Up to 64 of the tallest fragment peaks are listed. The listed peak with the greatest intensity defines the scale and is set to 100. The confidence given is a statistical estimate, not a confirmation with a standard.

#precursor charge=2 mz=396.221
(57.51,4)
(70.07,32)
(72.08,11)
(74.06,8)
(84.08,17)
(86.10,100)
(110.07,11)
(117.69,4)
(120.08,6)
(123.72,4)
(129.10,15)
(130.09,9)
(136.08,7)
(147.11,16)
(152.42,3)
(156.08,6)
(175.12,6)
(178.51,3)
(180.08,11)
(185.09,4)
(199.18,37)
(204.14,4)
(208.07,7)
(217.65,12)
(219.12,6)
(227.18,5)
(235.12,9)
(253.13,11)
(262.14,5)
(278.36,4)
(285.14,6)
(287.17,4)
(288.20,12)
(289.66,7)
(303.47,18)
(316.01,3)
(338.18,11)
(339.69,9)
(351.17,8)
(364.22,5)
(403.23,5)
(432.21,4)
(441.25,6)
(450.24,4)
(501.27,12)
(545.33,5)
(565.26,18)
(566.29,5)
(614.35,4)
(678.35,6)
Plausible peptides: {"LLDVM[Oxidation]GK": "favoured", "LIDVM[Oxidation]GK": "outside chance"}
I/L variants: identical fragment masses.
Neutral mass: 790.427 Da
Annotation (first sequence): 72.08: V immonium, 84.08: K-NH3 immonium, 86.10: L/I immonium, 129.10: y1-H2O, 130.09: y1-NH3, 147.11: y1, 199.18: a2, 204.14: y2, 227.18: b2, 351.17: y3, 364.22: p-CH4SO 2+, 450.24: y4, 501.27: y5-CH4SO, 565.26: y5, 678.35: y6

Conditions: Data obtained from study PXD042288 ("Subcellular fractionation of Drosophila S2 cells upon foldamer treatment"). Species sampled: Drosophila melanogaster. The sample: material: cultured cells; medium: Schneider's Drosophila medium; time: 48 h. Proteolysis was carried out with trypsin. Recorded with HCD fragmentation (instrument: Q Exactive HF).